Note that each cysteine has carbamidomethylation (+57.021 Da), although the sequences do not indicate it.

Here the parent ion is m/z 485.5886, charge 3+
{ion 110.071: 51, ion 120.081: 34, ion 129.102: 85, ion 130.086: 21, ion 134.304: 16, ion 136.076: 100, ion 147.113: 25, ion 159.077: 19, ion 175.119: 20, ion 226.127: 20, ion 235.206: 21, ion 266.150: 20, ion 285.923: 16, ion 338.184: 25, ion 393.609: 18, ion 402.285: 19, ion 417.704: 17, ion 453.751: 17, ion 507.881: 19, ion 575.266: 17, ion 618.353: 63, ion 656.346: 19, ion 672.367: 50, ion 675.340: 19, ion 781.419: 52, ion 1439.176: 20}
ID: KDTETVYSEVRK
Est. probability: 0.90
Mods: none
Explained intensity: 48%
Cleavages seen: 5 of 11
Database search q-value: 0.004
Labelled peaks: {"y1": 147.113, "y3": 402.285, "y5": 618.353, "y6": 781.419, "b5": 575.266, "y1-H2O": 129.102, "y1-NH3": 130.086, "immonium Y": 136.076}

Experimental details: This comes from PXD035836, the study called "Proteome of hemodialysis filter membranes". The material is from Homo sapiens. The proteins had been digested by trypsin. Peptide fragmentation: HCD.